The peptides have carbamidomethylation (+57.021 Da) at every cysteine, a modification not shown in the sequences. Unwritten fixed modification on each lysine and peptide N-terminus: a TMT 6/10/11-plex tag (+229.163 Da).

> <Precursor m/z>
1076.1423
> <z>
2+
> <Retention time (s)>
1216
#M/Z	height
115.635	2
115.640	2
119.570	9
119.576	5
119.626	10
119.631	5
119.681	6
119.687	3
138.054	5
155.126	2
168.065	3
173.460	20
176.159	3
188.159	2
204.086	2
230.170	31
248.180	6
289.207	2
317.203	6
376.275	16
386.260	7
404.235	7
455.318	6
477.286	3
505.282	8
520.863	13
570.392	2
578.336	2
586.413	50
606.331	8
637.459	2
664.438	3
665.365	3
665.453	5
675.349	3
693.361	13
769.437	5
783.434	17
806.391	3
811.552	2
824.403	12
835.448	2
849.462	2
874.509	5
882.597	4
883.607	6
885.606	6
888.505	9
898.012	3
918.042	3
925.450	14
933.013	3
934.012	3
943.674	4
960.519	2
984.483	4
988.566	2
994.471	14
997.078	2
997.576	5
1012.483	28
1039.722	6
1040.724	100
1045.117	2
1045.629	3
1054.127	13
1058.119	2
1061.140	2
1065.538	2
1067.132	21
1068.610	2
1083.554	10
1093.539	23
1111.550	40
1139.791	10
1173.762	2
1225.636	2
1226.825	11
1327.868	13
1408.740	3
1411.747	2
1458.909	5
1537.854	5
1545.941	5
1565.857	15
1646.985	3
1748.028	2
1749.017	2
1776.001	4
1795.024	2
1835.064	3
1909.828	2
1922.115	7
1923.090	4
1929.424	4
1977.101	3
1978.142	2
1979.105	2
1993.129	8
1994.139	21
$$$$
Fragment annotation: 376.28 is y1, 586.41 is y3, 943.67 is y4, 1040.72 is y5, 1139.79 is y6, 1226.83 is y7, 1327.87 is y8, 664.44 is y8^2, 1458.91 is y9, 1545.94 is y10, 1646.99 is y11, 1748.03 is y12, 1835.06 is y13, 918.04 is y13^2, 317.20 is b1, 404.24 is b2, 505.28 is b3, 606.33 is b4, 693.36 is b5, 824.40 is b6, 925.45 is b7, 1012.48 is b8, 1111.55 is b9, 1565.86 is b11, 783.43 is b11^2, 1776.00 is b13, 888.51 is b13^2, 675.35 is b5-H2O, 806.39 is b6-H2O, 994.47 is b8-H2O, 1093.54 is b9-H2O, 289.21 is a1, 477.29 is a3, 578.34 is a4, 665.37 is a5, 984.48 is a8, 1083.55 is a9, 1067.13 is p-H2O^2, 455.32 is int PK, 665.45 is int PKPL, 230.17 is whole tag, 1749.02 is y12 M+1
ID: SSTTSMTSVPKPLK
Probability: 0.99
Mods: only the fixed ones
Formula: C86[13C]12H170N19[15N]3O28S
Theoretical neutral mass: 2150.2589 Da
Precursor error: +5.2 ppm
Intensity explained: 68%
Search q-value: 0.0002
Protein match: 26S proteasome non-ATPase regulatory subunit 2 (PSMD2, Q13200)
Position in protein: 84-97
Neutral mass: 2150.270 Da

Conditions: The origin of the sample is Homo sapiens. The sample: material: sperm from semen; clinical group: normal. Digestion protease: trypsin. Precursors were fragmented using HCD; instrument: Orbitrap Fusion.